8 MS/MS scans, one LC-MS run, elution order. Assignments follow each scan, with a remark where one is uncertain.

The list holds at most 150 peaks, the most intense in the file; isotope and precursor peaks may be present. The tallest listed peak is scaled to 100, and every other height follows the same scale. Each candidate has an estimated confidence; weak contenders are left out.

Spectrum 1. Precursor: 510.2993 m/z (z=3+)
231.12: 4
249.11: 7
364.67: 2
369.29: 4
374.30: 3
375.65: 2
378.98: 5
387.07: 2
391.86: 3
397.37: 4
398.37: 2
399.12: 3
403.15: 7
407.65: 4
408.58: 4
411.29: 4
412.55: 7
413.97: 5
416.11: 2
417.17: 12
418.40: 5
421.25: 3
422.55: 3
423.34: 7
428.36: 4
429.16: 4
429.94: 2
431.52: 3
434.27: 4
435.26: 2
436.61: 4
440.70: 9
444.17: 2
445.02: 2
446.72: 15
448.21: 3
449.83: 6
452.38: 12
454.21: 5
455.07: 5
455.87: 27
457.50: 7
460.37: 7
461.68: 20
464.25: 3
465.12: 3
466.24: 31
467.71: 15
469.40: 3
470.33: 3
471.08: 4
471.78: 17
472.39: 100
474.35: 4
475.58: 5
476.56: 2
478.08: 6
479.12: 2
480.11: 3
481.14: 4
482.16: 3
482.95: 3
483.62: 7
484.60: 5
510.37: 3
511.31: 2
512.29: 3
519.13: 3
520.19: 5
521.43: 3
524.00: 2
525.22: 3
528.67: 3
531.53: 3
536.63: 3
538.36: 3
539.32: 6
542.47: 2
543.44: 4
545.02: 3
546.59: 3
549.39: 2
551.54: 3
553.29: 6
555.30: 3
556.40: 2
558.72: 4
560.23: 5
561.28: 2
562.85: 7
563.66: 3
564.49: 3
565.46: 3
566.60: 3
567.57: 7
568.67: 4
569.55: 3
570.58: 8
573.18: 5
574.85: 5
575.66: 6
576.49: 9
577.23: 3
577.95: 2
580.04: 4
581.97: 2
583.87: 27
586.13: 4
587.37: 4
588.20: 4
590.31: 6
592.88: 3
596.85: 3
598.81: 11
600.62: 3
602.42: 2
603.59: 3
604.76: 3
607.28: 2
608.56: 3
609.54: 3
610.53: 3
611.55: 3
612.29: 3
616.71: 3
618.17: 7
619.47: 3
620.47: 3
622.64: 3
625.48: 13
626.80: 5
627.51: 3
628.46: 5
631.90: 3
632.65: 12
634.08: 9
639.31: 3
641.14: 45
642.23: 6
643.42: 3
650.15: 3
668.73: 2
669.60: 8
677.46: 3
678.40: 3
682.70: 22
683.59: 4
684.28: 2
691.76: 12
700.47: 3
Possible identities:
1) DLRKRLQKLETE	98%
Modified residues: none
Explained intensity: 22%
Bond coverage: 6 of 11
Protein's organism: Schizosaccharomyces pombe
Residues the ladder does not order: L2-R5, L6-Q7, K8-L9
Ions assigned:
b7++: 455.87
y11+++: 472.39
b9++: 576.49
b10++: 641.14
b5: 669.60
b11++: 691.76

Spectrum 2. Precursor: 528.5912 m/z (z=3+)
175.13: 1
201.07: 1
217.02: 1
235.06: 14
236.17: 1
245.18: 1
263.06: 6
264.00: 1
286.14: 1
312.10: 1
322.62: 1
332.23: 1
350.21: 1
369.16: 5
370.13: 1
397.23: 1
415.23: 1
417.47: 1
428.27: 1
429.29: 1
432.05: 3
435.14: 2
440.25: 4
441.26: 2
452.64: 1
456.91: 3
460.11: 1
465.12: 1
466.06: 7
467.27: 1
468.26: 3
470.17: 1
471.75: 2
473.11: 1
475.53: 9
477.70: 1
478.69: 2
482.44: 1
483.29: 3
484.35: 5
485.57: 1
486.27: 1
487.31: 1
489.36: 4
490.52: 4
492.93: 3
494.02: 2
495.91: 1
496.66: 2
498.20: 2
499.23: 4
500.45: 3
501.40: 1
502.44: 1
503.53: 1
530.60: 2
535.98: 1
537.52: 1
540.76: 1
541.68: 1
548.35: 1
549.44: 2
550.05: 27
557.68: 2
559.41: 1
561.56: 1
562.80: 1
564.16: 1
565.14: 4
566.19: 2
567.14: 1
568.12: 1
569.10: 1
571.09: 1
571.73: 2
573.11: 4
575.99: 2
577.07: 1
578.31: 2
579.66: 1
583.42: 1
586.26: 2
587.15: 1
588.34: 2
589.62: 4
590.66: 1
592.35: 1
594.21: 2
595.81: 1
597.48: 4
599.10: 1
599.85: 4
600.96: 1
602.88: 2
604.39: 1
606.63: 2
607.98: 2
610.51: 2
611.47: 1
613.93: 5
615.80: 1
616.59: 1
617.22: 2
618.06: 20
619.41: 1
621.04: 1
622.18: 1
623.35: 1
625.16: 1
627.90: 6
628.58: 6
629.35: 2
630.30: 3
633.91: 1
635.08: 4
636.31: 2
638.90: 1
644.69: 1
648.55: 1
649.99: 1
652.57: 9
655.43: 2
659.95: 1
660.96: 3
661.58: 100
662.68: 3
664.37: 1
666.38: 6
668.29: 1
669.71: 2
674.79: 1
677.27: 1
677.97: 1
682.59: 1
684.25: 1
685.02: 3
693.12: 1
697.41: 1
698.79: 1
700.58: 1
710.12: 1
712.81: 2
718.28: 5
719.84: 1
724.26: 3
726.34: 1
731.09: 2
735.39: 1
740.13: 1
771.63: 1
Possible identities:
1) DFSGVEPKKPSYTE	90%
Modified residues: none
Explained intensity: 37%
Bond coverage: 5 of 13
Protein's organism: Schizosaccharomyces pombe
Residues the ladder does not order: D1-F2, G4-E6, P7-K8, K9-P10, S11-E14
Ions assigned:
a2: 235.06
b2: 263.06
y8++: 475.53
y4: 499.23
y11++: 618.06
y12-H2O++: 652.57
y12++: 661.58
y6: 724.26

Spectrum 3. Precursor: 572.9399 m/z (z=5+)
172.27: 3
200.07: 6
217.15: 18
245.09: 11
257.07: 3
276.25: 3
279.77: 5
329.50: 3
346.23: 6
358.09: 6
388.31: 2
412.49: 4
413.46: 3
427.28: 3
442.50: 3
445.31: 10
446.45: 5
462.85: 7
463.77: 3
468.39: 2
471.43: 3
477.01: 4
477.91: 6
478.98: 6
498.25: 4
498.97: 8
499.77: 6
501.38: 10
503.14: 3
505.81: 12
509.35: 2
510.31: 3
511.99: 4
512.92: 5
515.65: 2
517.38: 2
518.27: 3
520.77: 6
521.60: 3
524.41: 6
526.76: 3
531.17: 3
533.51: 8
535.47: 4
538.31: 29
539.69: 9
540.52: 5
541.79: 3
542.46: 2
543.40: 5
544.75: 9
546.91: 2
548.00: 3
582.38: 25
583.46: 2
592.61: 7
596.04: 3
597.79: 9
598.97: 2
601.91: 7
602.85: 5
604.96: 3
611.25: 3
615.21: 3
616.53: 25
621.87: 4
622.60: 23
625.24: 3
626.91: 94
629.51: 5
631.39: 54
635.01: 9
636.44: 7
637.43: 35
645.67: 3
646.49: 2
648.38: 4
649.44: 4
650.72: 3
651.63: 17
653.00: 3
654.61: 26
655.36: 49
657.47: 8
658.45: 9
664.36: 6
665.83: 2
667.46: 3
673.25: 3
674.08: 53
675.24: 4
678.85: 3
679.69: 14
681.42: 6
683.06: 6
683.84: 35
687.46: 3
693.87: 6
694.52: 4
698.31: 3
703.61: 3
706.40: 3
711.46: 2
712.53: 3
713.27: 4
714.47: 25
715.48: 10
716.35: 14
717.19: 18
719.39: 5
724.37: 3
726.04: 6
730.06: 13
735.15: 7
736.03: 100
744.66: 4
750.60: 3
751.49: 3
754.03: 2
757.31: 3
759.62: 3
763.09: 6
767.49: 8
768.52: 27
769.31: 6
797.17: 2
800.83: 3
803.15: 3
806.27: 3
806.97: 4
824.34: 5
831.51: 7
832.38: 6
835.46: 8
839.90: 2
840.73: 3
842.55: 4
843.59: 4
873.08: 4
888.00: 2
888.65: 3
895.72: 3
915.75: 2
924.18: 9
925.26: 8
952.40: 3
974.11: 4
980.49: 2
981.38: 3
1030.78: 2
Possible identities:
1) MLIPKENRKAIHQALFQQGVLVAKK	99%
Modified residues: none
Explained intensity: 22%
Bond coverage: 10 of 24
Protein's organism: Schizosaccharomyces pombe
Residues the ladder does not order: M1-L2, P4-Q13, A14-F16, A23-K25
Ions assigned:
a2: 217.15
b2: 245.09
y3: 346.23
y4: 445.31
b15+++ or b10-H2O++: 582.38
b16+++: 631.39
y12++: 651.63
y6: 657.47
b17+++: 674.08
y7: 714.47
b12++ or b18+++: 716.35
b20+++: 768.52
y22+++: 835.46
y8: 842.55

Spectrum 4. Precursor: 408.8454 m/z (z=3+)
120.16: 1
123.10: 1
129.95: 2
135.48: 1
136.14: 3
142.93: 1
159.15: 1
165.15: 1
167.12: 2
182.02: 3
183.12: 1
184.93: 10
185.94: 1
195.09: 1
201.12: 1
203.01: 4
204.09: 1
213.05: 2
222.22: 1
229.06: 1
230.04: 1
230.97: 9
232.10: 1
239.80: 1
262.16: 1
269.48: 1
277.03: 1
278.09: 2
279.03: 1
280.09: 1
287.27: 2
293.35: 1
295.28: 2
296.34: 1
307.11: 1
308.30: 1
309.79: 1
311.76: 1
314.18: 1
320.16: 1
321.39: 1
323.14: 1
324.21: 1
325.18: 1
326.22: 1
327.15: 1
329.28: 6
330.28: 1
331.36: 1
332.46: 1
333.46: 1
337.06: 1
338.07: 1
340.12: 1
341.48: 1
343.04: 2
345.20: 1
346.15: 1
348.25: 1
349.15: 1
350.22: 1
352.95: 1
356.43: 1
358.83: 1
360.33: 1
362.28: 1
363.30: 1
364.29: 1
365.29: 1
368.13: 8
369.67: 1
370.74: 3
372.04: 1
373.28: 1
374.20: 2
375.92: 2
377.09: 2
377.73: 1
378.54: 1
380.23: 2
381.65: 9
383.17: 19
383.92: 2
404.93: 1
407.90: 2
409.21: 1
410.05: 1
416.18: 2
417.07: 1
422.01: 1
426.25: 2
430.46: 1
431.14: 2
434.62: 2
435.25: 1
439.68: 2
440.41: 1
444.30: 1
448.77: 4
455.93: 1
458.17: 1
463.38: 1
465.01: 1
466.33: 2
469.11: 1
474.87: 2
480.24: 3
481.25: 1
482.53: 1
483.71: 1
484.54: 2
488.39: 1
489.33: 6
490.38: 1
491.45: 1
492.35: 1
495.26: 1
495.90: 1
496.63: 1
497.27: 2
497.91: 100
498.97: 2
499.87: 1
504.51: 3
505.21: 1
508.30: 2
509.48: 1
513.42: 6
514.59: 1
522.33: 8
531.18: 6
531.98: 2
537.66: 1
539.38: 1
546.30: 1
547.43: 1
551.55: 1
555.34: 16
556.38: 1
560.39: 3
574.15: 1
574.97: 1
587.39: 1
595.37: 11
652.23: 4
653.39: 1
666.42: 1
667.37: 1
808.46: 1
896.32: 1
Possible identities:
1) DDWRWHFY	99%
Modified residues: none
Explained intensity: 44%
Bond coverage: 5 of 7
Protein's organism: Schizosaccharomyces pombe
Residues the ladder does not order: W3-R4, W5-H6
Ions assigned:
imm(Y): 136.14
y1: 182.02
a2: 203.01
b2-H2O: 213.05
b2: 230.97
y2: 329.28
b6++: 448.77
y6++: 497.91
b7++: 522.33
y7++: 555.34
y4: 652.23
y4 isotope: 653.39

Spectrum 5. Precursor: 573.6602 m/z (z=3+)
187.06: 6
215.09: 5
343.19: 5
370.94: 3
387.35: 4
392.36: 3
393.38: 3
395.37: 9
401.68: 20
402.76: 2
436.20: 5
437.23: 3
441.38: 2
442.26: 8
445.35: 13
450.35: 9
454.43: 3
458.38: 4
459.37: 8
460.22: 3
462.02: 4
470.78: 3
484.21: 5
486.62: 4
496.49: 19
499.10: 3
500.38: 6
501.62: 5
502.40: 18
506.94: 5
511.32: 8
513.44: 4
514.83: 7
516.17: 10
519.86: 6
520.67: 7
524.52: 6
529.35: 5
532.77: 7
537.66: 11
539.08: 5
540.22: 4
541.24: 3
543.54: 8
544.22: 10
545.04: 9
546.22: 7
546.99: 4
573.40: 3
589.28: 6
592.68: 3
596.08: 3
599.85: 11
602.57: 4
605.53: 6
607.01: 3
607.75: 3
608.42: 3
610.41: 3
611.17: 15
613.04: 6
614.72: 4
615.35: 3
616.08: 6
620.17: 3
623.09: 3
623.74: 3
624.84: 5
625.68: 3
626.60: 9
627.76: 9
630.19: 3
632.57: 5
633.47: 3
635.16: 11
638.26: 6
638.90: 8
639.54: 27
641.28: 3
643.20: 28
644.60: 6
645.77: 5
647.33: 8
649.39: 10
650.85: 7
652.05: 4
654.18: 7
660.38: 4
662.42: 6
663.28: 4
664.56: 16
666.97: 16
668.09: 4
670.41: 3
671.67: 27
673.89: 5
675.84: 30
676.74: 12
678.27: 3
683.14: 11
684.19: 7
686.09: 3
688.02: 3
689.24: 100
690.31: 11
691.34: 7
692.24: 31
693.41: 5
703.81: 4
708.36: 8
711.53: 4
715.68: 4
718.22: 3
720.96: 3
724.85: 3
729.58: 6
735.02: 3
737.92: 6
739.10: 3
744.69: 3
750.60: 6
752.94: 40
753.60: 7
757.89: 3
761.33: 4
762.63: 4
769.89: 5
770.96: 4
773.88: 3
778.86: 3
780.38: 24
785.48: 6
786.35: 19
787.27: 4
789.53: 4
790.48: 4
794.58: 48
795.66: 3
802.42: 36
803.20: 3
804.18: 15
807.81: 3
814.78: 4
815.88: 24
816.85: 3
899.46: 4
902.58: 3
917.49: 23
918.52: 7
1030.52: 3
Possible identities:
1) DVQVFKSIIGKDGSLI	99%
Modified residues: none
Explained intensity: 32%
Bond coverage: 8 of 15
Protein's organism: Schizosaccharomyces pombe
Residues the ladder does not order: D1-V2, Q3-V4, K6-S7, K11-L15
Ions assigned:
b2: 215.09
y8++: 401.68
b8-H2O++: 450.35
b9++: 516.17
b10++: 544.22
b5: 589.28
y12++: 639.54
y7: 689.24
y7 isotope: 690.31
y14++: 752.94
b7-H2O: 786.35
b7-H2O isotope: 787.27
b15++: 794.58
y8 or y15++: 802.42
b7: 804.18
b8: 917.49
b8 isotope: 918.52
b9: 1030.52

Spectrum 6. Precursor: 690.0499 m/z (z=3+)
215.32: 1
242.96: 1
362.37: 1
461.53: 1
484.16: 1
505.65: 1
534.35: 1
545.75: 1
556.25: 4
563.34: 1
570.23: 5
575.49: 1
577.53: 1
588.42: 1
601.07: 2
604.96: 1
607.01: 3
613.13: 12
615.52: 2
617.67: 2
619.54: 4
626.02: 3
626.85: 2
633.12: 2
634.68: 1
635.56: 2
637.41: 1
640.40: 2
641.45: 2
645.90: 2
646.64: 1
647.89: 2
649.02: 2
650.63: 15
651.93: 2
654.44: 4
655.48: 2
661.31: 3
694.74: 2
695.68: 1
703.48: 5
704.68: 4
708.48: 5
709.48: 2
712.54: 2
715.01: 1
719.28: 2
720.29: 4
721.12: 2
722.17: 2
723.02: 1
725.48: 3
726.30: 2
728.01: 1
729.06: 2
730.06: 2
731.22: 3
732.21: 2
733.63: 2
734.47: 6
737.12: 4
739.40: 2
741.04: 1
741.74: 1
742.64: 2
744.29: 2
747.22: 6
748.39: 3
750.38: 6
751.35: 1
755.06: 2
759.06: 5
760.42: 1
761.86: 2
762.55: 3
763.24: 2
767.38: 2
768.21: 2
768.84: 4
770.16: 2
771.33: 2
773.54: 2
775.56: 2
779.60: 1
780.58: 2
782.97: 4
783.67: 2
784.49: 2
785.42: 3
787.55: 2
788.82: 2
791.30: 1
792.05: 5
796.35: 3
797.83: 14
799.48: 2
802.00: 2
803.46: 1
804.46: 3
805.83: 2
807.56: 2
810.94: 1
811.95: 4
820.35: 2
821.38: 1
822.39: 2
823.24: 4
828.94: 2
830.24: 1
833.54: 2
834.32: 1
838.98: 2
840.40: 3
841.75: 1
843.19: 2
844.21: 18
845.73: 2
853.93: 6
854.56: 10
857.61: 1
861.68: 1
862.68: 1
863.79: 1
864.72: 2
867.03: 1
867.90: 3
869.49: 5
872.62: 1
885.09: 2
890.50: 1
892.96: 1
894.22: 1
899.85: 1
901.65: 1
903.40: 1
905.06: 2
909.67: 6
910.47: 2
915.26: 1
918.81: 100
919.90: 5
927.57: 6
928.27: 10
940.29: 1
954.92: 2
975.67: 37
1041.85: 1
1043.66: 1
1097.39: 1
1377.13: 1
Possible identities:
1) DVFVGKLIHTPSLGELEIT	99%
Modified residues: none
Explained intensity: 27%
Bond coverage: 7 of 18
Protein's organism: Schizosaccharomyces pombe
Residues the ladder does not order: D1-V2, F3-V4, G5-S12, G14-E15, L16-E17
Ions assigned:
b12++: 647.89
b18+++: 650.63
y6: 661.31
b15++: 797.83
y15++: 804.46
b17++: 918.81
y17++: 927.57

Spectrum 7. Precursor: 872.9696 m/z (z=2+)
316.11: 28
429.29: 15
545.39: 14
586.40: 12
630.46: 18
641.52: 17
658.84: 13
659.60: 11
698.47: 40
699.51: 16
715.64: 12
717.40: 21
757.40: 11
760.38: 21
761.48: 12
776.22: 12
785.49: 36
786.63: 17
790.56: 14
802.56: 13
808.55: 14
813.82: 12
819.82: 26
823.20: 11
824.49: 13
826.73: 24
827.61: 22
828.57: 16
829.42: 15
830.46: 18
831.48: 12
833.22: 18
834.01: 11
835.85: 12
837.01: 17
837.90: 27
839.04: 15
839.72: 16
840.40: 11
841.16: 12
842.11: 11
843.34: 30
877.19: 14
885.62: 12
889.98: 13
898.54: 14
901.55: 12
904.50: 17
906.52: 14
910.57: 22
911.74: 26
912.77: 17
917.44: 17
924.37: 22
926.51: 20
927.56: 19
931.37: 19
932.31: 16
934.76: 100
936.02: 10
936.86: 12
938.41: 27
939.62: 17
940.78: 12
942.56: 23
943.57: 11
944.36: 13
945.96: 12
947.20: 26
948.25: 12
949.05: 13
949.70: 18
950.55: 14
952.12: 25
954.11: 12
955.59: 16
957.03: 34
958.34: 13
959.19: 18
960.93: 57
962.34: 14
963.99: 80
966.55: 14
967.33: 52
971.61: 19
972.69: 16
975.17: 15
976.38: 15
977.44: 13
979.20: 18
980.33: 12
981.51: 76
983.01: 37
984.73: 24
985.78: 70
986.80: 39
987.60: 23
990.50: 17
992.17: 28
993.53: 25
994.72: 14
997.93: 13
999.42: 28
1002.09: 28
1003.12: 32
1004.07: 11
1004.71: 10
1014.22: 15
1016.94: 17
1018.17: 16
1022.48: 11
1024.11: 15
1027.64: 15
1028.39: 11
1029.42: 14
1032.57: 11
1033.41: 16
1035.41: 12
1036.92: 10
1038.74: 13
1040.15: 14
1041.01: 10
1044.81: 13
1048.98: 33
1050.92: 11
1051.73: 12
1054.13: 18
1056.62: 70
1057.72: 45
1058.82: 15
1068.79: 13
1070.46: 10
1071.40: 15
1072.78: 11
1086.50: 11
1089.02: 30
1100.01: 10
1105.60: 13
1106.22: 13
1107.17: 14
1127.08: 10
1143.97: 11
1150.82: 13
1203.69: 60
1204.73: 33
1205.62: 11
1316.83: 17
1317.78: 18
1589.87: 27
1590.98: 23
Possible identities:
1) DEALLFALSSGPKFLH	55%
2) DEALLFASLSGPKFLH	45%
The peaks leave doubt about the order of one residue pair.
Ions assigned (top candidate):
b3: 316.11
b4: 429.29
y5: 641.52
y6: 698.47
y6 isotope: 699.51
y13++: 715.64
b7: 760.38
b7 isotope: 761.48
y7: 785.49
y7 isotope: 786.63
b9-H2O: 942.56
b9-H2O isotope: 943.57
y9: 985.78
y9 isotope: 986.80
y10: 1056.62
y10 isotope: 1057.72
y11: 1203.69
y11 isotope: 1204.73
y12: 1316.83
b15: 1589.87
b15 isotope: 1590.98

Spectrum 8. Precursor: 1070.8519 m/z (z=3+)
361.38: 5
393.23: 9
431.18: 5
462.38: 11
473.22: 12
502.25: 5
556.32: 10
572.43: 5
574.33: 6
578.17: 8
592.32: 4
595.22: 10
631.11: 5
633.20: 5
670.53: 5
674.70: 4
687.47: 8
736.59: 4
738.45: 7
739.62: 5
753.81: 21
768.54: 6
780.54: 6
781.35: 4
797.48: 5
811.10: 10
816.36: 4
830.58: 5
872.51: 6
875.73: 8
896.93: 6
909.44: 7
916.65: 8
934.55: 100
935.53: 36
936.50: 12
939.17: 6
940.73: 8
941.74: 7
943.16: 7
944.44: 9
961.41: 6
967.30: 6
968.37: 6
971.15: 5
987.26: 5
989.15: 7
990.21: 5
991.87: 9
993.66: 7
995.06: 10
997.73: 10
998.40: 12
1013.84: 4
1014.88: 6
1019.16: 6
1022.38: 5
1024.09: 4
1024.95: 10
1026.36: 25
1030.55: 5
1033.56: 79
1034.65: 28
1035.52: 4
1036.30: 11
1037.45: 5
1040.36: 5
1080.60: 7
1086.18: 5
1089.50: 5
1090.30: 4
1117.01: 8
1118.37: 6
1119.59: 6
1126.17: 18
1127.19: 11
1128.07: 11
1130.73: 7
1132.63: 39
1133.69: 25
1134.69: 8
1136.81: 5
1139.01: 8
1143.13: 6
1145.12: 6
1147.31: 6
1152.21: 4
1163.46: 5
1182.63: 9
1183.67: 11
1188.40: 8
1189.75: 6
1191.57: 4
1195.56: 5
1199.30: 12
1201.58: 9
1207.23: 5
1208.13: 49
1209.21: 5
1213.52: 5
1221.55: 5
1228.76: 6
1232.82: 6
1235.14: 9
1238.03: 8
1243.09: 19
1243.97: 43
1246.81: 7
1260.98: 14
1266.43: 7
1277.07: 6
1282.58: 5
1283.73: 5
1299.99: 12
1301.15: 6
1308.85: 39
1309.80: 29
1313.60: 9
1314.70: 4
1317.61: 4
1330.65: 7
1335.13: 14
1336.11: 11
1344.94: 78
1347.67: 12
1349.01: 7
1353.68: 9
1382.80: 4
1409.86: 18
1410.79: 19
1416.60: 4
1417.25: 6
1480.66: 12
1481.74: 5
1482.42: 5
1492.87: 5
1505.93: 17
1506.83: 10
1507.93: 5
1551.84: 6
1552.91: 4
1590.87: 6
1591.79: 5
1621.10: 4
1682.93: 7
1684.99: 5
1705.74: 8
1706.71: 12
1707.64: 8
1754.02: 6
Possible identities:
1) DNYMAMAYEKLMEDGTSKVVPVFETITK	99%
Modified residues: none
Explained intensity: 37%
Bond coverage: 17 of 27
Protein's organism: Schizosaccharomyces pombe
Residues the ladder does not order: D1-Y3, M4-A5, A7-Y8, E9-K10, G15-T16, P21-V22, F23-E24, I26-K28
Ions assigned:
y3: 361.38
b3: 393.23
y4: 462.38
b5: 595.22
y6: 738.45
y6 isotope: 739.62
y14++ or b20-H2O+++: 753.81
y15++: 811.10
y16++: 875.73
y8: 934.55
y8 isotope: 935.53
y18++: 997.73
y9: 1033.56
y9 isotope: 1034.65
y20++: 1126.17
y10: 1132.63
y10 isotope: 1133.69
b20++: 1139.01
y22++: 1243.09
y11: 1260.98
y23++: 1308.85
b11-NH3: 1313.60
b11-NH3 isotope: 1314.70
b11: 1330.65
y12: 1347.67
y25++: 1409.86
y14: 1505.93
y14 isotope: 1506.83
b14: 1705.74

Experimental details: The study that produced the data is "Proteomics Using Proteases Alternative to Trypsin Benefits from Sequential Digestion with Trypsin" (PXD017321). Sample origin: Schizosaccharomyces pombe OY26. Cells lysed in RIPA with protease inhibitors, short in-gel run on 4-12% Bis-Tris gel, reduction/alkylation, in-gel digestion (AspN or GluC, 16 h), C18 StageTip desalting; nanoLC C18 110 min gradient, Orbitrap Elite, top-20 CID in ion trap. Sample conditions: strain: oy26; material: whole cell lysate; extract: in-gel digest with AspN. The peptides result from digestion with Asp-N. Which instrument and fragmentation? LTQ Orbitrap Elite and CID. Fragment masses are of low resolution, good to about 0.5 m/z.